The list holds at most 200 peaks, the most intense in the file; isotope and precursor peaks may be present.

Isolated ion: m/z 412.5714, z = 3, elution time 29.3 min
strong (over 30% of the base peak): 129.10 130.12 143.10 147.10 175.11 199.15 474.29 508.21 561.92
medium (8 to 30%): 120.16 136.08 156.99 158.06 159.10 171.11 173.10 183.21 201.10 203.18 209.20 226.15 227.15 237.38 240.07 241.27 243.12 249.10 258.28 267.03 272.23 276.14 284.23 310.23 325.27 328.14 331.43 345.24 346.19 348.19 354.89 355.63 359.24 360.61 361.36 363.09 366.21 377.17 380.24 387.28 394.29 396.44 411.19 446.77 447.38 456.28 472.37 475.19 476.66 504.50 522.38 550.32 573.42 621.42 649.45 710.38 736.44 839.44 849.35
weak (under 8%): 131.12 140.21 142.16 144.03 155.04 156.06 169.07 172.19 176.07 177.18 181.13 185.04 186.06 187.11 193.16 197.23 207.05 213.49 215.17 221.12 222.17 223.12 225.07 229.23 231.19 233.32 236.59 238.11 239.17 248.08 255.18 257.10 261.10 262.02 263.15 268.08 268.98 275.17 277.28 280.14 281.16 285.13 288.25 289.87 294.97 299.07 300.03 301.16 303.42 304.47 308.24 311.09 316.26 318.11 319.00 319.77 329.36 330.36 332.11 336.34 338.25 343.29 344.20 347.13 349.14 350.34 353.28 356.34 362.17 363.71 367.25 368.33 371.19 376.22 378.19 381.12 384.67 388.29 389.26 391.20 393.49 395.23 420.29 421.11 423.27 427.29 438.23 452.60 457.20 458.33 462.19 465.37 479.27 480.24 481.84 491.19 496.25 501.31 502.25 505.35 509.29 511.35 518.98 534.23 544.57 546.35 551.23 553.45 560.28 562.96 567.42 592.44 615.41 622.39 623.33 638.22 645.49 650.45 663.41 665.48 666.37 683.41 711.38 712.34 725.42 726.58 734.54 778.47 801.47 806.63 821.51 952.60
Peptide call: IGLIEHVPTEK, probability 99%
Elemental formula: C56H94N14O17 | Error: +0.2 ppm | Explained intensity: 26% | Bond coverage: 10 of 10 | Measured neutral mass: 1234.692 Da | Stretches of unproven order: none
Peak identities: 129.10 (y1-18); 143.10 (a2); 147.10 (y1); 171.11 (b2); 199.15 (b4^2); 276.14 (y2); 284.23 (b3); 355.63 (y6^2); 359.24 (y3-18); 377.17 (y3); 378.19 (y3 13C); 456.28 (y4-18); 474.29 (y4); 475.19 (y4 13C); 561.92 (y10^2); 573.42 (y5); 663.41 (b6); 710.38 (y6); 711.38 (y6 13C); 839.44 (y7); 952.60 (y8)

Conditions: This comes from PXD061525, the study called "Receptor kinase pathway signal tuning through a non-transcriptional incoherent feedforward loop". The sample was prepared from Arabidopsis thaliana. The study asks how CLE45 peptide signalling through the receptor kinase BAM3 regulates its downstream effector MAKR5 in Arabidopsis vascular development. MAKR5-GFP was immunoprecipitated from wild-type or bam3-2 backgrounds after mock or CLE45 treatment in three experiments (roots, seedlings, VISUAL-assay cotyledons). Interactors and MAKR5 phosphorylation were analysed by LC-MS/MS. Recorded for this sample: treatment: mock; material: seedlings; time: 2 h treatment; extract: anti-GFP immunoprecipitate, MAKR5 gel band 60-100 kDa. Digestion enzyme: trypsin. The peptides were measured on Orbitrap Fusion. Fragment tolerance: 0.5 m/z.